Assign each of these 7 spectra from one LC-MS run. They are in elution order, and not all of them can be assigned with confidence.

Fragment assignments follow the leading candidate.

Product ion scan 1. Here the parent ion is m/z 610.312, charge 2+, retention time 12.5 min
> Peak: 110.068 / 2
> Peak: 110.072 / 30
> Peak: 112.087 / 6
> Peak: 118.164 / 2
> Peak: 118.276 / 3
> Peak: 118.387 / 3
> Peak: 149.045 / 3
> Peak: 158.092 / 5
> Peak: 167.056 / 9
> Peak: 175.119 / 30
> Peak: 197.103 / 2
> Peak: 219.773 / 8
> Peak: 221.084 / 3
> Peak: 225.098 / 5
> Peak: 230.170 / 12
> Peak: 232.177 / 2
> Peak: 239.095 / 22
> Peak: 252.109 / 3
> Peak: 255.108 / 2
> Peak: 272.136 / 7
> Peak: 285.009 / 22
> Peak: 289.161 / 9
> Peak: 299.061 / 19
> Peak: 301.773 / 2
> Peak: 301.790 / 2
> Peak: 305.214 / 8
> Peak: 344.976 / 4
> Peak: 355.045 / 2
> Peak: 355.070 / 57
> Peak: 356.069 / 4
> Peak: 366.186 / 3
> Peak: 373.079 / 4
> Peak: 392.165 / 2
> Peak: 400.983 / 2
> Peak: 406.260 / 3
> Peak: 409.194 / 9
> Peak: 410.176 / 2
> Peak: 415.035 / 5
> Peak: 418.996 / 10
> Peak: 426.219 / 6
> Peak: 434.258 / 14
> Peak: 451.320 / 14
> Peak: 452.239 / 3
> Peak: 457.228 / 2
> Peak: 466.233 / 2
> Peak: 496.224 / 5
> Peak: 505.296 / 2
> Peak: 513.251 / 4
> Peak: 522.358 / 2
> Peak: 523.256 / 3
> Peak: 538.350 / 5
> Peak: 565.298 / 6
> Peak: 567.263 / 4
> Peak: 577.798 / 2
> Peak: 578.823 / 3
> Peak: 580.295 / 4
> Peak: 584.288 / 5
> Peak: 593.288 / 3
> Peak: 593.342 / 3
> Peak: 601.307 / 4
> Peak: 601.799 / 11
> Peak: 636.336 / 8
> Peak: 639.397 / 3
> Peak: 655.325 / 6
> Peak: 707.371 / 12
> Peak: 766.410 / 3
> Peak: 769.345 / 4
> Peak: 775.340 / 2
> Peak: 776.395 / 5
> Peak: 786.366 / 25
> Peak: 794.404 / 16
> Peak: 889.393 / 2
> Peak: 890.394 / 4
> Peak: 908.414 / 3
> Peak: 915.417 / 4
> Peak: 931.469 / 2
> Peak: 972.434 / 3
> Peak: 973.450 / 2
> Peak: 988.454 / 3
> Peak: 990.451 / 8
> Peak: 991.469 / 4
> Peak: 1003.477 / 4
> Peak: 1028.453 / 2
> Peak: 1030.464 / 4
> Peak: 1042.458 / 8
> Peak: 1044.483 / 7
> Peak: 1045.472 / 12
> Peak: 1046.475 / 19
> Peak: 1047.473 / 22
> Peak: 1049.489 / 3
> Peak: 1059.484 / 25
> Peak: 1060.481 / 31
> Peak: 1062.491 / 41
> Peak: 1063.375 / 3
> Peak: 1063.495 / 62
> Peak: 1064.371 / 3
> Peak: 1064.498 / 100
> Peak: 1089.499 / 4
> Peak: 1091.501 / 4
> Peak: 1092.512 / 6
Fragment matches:
| m/z | ion |
|---|---|
| 175.12 | y1 +R |
| 289.16 | y2 +N |
| 426.22 | y3 +H |
| 513.25 | y4 +S |
| 584.29 | y5 +A |
| 655.33 | y6 +A |
| 786.37 | y7 +M |
| 434.26 | b1 +[TMTpro]-E |
| 565.30 | b2 +M |
| 636.34 | b3 +A |
| 707.37 | b4 +A |
| 794.40 | b5 +S |
| 931.47 | b6 +H |
| 466.23 | b6²⁺ |
| 523.26 | b7²⁺ +N |
| 158.09 | y1-NH3 |
| 272.14 | y2-NH3 |
| 409.19 | y3-NH3 |
| 496.22 | y4-NH3 |
| 567.26 | y5-NH3 |
| 769.35 | y7-NH3 |
| 776.40 | b5-H2O |
| 457.23 | b6-H2O²⁺ |
| 406.26 | a1 |
| 766.41 | a5 |
| 601.31 | parent-H2O²⁺ |
| 601.80 | parent-NH3²⁺ |
| 410.18 | internal ASHN |
| 110.07 | immonium H |
| 112.09 | immonium R-NH3 |
| 305.21 | intact tag |
Best hit: [TMTpro]-EMAASHNR (high)

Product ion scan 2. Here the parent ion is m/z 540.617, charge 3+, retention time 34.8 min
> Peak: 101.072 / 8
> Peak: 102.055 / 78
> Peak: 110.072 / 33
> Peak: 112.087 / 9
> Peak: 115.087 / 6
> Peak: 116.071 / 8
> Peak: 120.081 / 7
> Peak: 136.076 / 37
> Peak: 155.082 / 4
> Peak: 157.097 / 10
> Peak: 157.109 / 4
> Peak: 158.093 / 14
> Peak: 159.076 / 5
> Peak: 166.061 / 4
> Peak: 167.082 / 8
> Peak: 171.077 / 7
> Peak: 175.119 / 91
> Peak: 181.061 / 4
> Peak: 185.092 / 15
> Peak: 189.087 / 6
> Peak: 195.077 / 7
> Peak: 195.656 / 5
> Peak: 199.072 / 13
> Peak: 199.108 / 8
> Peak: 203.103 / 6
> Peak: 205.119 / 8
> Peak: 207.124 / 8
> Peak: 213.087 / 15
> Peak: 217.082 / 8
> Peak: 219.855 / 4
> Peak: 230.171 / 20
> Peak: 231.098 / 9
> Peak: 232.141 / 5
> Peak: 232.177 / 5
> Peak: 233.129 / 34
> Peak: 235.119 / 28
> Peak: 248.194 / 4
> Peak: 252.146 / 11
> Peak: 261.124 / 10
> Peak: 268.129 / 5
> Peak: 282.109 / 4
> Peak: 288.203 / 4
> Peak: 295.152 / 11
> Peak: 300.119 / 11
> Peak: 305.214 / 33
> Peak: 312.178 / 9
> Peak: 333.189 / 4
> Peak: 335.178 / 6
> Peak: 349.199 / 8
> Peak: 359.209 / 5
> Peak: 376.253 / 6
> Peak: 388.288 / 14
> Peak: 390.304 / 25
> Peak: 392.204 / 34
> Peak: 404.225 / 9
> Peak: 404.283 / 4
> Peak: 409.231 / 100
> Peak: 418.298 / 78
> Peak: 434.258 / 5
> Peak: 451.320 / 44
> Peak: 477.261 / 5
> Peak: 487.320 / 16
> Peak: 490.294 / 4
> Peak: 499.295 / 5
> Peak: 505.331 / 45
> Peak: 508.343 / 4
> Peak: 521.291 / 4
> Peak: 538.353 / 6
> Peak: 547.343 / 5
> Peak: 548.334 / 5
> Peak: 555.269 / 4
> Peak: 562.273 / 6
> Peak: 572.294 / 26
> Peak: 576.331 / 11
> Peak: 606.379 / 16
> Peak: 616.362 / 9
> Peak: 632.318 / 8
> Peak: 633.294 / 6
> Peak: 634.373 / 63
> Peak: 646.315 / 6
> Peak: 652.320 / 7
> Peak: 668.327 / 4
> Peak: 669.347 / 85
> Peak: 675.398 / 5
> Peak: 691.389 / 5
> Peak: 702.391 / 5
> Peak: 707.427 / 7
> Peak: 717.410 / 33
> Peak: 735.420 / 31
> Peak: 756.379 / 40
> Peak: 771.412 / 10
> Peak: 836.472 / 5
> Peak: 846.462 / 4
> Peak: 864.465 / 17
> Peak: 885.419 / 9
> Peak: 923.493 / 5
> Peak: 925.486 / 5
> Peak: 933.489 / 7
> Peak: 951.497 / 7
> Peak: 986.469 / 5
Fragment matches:
| m/z | ion |
|---|---|
| 175.12 | y1 +R |
| 312.18 | y2 +H |
| 409.23 | y3 +P |
| 205.12 | y3²⁺ |
| 572.29 | y4 +Y |
| 669.35 | y5 +P |
| 335.18 | y5²⁺ |
| 756.38 | y6 +S |
| 885.42 | y7 +E |
| 986.47 | y8 +T |
| 418.30 | b1 +[TMTpro]-I |
| 505.33 | b2 +S |
| 634.37 | b3 +E |
| 735.42 | b4 +T |
| 864.47 | b5 +E |
| 951.50 | b6 +S |
| 157.11 | y1-H2O |
| 158.09 | y1-NH3 |
| 295.15 | y2-NH3 |
| 392.20 | y3-NH3 |
| 555.27 | y4-NH3 |
| 652.32 | y5-NH3 |
| 487.32 | b2-H2O |
| 616.36 | b3-H2O |
| 717.41 | b4-H2O |
| 933.49 | b6-H2O |
| 390.30 | a1 |
| 606.38 | a3 |
| 707.43 | a4 |
| 836.47 | a5 |
| 157.10 | internal SP-CO |
| 167.08 | internal SP-H2O |
| 185.09 | internal SP |
| 189.09 | internal SE-CO |
| 199.07 | internal SE-H2O |
| 203.10 | internal ET-CO |
| 207.12 | internal PH-CO |
| 213.09 | internal ET-H2O |
| 217.08 | internal SE |
| 231.10 | internal ET |
| 233.13 | internal PY-CO |
| 235.12 | internal PH |
| 261.12 | internal PY |
| 102.06 | immonium E |
| 110.07 | immonium H |
| 112.09 | immonium R-NH3 |
| 136.08 | immonium Y |
| 305.21 | intact tag |
Best hit: [TMTpro]-ISETESPYPHR (high)

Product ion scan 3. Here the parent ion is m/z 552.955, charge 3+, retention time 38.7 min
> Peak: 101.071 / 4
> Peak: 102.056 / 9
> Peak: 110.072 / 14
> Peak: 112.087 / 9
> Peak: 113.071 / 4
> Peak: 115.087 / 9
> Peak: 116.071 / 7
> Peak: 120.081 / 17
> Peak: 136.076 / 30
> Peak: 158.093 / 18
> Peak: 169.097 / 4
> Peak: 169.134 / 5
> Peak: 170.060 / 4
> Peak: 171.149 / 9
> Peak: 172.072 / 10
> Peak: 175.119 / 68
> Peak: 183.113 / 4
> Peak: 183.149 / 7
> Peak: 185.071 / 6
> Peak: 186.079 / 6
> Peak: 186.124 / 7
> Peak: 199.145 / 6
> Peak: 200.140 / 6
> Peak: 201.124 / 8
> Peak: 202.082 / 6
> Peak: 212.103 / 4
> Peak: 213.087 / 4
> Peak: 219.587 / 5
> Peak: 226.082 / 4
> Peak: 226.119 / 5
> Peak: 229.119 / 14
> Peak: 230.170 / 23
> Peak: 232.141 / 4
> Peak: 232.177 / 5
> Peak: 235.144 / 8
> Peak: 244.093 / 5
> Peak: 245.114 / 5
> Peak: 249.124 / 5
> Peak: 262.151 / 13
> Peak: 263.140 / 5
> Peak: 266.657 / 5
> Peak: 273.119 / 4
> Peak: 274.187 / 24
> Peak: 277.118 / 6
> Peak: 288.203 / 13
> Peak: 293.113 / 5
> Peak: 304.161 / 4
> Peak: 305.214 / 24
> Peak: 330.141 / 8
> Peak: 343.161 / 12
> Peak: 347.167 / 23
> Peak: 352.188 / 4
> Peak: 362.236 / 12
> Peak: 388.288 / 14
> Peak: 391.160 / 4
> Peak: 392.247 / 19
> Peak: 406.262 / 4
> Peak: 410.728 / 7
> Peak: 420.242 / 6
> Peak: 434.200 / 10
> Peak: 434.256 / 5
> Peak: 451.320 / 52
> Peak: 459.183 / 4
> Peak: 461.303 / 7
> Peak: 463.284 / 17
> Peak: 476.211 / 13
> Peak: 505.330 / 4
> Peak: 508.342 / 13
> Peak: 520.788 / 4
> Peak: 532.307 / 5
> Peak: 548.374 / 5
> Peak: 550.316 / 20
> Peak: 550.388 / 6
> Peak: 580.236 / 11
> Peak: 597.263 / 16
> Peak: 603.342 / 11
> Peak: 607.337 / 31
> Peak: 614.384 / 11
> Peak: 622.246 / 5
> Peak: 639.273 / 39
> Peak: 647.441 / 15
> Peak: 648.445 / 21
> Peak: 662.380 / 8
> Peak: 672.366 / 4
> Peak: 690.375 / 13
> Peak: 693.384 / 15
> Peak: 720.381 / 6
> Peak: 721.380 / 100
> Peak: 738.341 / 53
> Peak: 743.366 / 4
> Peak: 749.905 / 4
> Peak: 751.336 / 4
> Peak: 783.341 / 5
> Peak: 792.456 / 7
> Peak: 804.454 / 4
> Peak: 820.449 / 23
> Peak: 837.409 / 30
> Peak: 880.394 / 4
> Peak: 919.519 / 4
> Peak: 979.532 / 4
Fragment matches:
| m/z | ion |
|---|---|
| 175.12 | y1 +R |
| 347.17 | y3 +GD |
| 476.21 | y4 +E |
| 639.27 | y5 +Y |
| 738.34 | y6 +V |
| 837.41 | y7 +V |
| 392.25 | b1 +[TMTpro]-S |
| 463.28 | b2 +A |
| 550.32 | b3 +S |
| 607.34 | b4 +G |
| 721.38 | b5 +N |
| 820.45 | b6 +V |
| 919.52 | b7 +V |
| 158.09 | y1-NH3 |
| 273.12 | y2-NH3 |
| 330.14 | y3-NH3 |
| 459.18 | y4-NH3 |
| 622.25 | y5-NH3 |
| 532.31 | b3-H2O |
| 693.38 | a5 |
| 792.46 | a6 |
| 171.15 | internal VV-CO |
| 172.07 | internal GN |
| 199.15 | internal VV |
| 235.14 | internal VY-CO |
| 263.14 | internal VY |
| 293.11 | internal YE |
| 102.06 | immonium E |
| 112.09 | immonium R-NH3 |
| 136.08 | immonium Y |
| 305.21 | intact tag |
Best hit: [TMTpro]-SASGNVVVYEGDR (high)

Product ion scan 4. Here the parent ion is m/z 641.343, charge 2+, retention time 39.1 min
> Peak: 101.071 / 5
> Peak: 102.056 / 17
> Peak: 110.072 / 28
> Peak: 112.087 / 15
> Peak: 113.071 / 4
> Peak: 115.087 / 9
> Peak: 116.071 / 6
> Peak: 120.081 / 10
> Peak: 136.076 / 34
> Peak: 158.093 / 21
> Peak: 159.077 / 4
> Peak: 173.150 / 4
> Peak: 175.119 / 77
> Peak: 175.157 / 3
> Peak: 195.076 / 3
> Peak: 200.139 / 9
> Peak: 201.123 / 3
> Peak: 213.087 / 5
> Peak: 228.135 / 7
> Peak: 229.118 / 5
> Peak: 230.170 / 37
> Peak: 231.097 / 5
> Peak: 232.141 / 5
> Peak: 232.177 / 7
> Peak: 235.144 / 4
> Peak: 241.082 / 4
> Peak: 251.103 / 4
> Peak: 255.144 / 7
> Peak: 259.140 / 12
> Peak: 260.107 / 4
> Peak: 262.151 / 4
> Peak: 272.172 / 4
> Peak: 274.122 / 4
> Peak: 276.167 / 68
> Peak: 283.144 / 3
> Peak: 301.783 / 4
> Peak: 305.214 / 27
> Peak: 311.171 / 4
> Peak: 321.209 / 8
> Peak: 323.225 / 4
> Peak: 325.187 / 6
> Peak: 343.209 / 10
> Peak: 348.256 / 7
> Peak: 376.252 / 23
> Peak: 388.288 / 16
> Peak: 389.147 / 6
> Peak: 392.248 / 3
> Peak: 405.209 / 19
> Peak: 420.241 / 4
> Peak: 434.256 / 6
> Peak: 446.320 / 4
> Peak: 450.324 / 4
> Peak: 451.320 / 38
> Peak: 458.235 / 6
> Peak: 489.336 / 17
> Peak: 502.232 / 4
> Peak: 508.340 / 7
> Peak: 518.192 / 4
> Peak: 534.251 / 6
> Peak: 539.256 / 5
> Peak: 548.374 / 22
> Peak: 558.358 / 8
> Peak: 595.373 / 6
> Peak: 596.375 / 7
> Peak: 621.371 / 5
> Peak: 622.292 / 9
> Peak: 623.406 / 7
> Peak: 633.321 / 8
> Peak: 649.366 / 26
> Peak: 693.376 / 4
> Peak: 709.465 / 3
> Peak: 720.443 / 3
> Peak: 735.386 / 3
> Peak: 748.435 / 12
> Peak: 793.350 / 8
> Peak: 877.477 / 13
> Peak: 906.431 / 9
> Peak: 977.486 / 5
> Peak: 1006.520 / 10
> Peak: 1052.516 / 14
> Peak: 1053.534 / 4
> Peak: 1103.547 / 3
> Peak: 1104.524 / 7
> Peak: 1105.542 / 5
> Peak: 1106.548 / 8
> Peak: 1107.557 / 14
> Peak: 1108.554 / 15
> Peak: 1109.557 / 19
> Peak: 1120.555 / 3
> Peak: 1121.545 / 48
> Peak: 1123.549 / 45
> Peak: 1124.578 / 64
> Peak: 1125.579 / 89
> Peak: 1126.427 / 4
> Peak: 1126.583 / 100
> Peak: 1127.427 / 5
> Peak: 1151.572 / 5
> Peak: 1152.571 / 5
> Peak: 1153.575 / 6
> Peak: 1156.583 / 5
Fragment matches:
| m/z | ion |
|---|---|
| 175.12 | y1 +R |
| 276.17 | y2 +T |
| 405.21 | y3 +E |
| 534.25 | y4 +E |
| 633.32 | y5 +V |
| 793.35 | y6 +C[Carbamidomethyl] |
| 906.43 | y7 +L |
| 376.25 | b1 +[TMTpro]-A |
| 489.34 | b2 +L |
| 649.37 | b3 +C[Carbamidomethyl] |
| 748.44 | b4 +V |
| 877.48 | b5 +E |
| 1006.52 | b6 +E |
| 1107.56 | b7 +T |
| 158.09 | y1-NH3 |
| 259.14 | y2-NH3 |
| 348.26 | a1 |
| 621.37 | a3 |
| 720.44 | a4 |
| 389.15 | internal C[Carbamidomethyl]VE |
| 502.23 | internal LC[Carbamidomethyl]VE |
| 518.19 | internal C[Carbamidomethyl]VEE |
| 102.06 | immonium E |
| 112.09 | immonium R-NH3 |
| 305.21 | intact tag |
| 1108.55 | b7 13C |
| 1109.56 | b7 13C2 |
Best hit: [TMTpro]-ALC[Carbamidomethyl]VEETR (high)

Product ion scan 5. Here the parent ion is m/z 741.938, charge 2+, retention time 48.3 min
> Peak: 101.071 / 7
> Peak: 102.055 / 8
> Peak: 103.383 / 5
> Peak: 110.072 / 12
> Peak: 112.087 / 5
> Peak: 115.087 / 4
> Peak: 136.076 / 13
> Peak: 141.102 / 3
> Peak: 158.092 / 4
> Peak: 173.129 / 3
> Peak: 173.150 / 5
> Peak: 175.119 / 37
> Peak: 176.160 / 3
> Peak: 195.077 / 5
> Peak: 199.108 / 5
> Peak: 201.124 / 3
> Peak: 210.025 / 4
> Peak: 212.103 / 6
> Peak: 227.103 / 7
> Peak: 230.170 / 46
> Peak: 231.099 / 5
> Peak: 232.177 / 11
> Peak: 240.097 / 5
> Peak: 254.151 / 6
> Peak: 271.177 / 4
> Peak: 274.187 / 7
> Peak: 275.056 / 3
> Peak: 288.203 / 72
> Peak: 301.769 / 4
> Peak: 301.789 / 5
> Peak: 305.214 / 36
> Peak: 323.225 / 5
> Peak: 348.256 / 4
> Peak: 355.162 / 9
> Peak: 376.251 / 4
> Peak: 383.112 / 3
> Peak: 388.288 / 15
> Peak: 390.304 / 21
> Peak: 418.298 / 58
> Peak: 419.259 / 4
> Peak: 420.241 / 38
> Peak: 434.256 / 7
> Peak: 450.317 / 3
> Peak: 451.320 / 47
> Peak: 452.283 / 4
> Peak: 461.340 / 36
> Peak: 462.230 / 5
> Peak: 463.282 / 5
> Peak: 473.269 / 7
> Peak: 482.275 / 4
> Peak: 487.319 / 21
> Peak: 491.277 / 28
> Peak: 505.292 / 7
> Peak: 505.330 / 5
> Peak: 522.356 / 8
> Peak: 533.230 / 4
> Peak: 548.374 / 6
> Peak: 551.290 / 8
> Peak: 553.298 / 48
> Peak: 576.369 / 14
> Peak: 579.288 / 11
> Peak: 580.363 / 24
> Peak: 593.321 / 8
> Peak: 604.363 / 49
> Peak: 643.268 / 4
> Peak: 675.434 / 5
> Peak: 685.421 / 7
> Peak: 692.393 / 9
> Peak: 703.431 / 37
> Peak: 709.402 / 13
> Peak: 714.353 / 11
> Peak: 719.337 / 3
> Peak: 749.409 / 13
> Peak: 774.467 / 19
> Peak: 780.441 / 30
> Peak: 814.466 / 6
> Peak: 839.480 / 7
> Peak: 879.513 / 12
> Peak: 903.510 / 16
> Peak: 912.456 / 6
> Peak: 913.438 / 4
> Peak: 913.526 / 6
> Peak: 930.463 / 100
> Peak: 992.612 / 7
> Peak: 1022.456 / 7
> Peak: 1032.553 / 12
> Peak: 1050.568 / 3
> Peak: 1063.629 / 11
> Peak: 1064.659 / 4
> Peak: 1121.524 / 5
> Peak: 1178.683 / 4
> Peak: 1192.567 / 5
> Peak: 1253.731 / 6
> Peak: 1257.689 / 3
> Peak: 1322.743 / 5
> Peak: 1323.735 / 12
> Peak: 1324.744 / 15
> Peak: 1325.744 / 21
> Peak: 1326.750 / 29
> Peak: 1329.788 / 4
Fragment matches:
| m/z | ion |
|---|---|
| 451.32 | y1 +K[TMTpro] |
| 580.36 | y2 +E |
| 709.40 | y3 +E |
| 780.44 | y4 +A |
| 879.51 | y5 +V |
| 1063.63 | y7 +AL |
| 420.24 | b1 +[TMTpro]-D |
| 491.28 | b2 +A |
| 604.36 | b3 +L |
| 703.43 | b4 +V |
| 774.47 | b5 +A |
| 903.51 | b6 +E |
| 1032.55 | b7 +E |
| 473.27 | b2-H2O |
| 685.42 | b4-H2O |
| 463.28 | a2 |
| 576.37 | a3 |
| 675.43 | a4 |
| 102.06 | immonium E |
| 305.21 | intact tag |
Best hit: [TMTpro]-DALVAEEK[TMTpro] (high)

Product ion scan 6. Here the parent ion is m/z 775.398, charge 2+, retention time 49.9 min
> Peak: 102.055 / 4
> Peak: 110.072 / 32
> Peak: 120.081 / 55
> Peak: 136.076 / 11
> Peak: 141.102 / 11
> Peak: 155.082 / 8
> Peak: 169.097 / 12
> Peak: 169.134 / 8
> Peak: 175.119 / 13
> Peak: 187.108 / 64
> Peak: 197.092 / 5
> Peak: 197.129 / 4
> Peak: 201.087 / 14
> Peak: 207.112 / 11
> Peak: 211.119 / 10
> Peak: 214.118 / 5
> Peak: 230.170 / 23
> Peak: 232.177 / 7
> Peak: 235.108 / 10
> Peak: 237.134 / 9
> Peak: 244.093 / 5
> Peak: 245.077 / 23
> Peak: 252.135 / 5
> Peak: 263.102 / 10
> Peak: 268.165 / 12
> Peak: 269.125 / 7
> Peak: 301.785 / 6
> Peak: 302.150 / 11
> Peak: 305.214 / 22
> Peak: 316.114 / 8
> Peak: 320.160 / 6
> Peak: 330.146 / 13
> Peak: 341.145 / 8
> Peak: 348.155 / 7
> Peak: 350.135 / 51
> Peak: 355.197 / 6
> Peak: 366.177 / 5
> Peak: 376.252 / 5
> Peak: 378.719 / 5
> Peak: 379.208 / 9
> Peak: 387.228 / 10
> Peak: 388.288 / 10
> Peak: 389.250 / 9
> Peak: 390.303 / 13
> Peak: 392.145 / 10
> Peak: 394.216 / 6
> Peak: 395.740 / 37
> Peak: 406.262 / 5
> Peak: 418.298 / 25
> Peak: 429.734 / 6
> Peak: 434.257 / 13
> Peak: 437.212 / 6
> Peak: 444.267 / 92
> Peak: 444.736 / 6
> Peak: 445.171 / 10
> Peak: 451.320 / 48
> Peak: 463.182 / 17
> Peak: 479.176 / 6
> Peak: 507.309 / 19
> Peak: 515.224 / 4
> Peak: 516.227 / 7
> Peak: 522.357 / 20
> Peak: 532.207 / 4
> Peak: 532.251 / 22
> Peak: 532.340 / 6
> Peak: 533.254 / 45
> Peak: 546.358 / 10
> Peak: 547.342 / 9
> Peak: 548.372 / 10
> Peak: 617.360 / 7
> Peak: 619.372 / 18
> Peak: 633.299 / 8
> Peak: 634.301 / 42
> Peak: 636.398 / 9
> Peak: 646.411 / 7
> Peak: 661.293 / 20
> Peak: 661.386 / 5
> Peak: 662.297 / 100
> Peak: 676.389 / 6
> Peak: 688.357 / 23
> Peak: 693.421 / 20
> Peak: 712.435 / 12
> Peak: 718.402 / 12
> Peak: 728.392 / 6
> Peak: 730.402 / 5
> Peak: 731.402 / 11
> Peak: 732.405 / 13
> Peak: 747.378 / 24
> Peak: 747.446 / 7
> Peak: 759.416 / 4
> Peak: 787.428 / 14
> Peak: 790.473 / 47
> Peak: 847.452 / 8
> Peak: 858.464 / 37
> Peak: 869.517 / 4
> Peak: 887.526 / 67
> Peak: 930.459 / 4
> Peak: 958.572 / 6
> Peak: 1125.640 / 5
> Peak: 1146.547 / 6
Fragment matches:
| m/z | ion |
|---|---|
| 451.32 | y1 +K[TMTpro] |
| 522.36 | y2 +A |
| 636.40 | y3 +N |
| 693.42 | y4 +G |
| 790.47 | y5 +P |
| 887.53 | y6 +P |
| 444.27 | y6²⁺ |
| 201.09 | b2 +[Acetyl]-AS |
| 348.16 | b3 +F |
| 463.18 | b4 +D |
| 619.37 | y3-NH3 |
| 676.39 | y4-NH3 |
| 330.15 | b3-H2O |
| 445.17 | b4-H2O |
| 320.16 | a3 |
| 252.14 | internal PPG |
| 269.13 | internal PGN |
| 316.11 | internal DEA |
| 350.14 | internal SFD |
| 366.18 | internal PPGN |
| 392.15 | internal FDE |
| 437.21 | internal PPGNA |
| 479.18 | internal SFDE |
| 102.06 | immonium E |
| 120.08 | immonium F |
| 305.21 | intact tag |
Best hit: [Acetyl]-ASFDEAPPGNAK[TMTpro] (high)

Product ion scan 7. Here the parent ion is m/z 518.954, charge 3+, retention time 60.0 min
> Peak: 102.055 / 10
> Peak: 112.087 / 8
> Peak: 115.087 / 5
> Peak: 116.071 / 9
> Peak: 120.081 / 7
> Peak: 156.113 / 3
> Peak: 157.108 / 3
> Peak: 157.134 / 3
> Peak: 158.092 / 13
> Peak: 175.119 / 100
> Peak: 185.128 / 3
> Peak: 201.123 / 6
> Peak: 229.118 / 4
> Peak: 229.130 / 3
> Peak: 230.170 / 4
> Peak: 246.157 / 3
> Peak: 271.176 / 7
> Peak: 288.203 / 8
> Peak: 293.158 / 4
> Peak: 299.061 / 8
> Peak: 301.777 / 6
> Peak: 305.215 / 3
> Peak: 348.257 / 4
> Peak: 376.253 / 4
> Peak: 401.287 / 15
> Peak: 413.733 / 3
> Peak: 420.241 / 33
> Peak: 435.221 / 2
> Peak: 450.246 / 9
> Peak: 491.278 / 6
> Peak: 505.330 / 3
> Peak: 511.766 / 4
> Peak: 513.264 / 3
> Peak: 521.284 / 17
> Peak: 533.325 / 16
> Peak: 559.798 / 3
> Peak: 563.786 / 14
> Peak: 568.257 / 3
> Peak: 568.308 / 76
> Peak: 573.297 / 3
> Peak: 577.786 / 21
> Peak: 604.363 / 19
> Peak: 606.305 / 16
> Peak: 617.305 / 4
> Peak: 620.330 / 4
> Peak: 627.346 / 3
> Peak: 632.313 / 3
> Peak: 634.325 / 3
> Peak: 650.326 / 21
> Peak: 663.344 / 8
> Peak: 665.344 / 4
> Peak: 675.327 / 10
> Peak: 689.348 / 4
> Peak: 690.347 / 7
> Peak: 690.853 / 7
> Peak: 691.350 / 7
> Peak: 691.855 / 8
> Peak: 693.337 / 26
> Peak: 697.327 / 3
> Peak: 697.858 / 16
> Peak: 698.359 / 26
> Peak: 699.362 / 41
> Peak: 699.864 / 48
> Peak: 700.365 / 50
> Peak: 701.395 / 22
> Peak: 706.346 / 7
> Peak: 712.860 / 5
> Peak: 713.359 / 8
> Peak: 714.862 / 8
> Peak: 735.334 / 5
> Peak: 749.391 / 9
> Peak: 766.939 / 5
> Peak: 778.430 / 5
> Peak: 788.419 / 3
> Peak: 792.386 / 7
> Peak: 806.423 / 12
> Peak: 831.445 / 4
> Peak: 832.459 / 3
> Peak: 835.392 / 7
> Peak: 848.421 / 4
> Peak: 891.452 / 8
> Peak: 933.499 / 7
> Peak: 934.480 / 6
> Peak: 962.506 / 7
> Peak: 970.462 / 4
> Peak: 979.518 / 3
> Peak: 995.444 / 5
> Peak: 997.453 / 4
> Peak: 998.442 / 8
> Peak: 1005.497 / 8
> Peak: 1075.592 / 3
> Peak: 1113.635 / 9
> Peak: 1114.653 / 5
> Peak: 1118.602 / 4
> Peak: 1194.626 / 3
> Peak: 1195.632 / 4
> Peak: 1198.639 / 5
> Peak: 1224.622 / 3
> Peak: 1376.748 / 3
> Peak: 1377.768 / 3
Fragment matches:
| m/z | ion |
|---|---|
| 175.12 | y1 +R |
| 288.20 | y2 +L |
| 401.29 | y3 +L |
| 788.42 | y6 +EEE |
| 604.36 | b3 +[TMTpro]-IGE |
| 157.11 | y1-H2O |
| 158.09 | y1-NH3 |
| 271.18 | y2-NH3 |
| 102.06 | immonium E |
| 112.09 | immonium R-NH3 |
| 305.22 | intact tag |
Best hit: [TMTpro]-IGEYEEELLR (medium); [TMTpro]-DADRLSYALAR (very low)
The evidence is split between these peptides.

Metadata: The sample analysed here came from Arabidopsis thaliana. Conditions of this sample: material: seedlings; medium: MS solid medium. enzyme=trypsin. How were the spectra acquired? On Q Exactive HF, using HCD.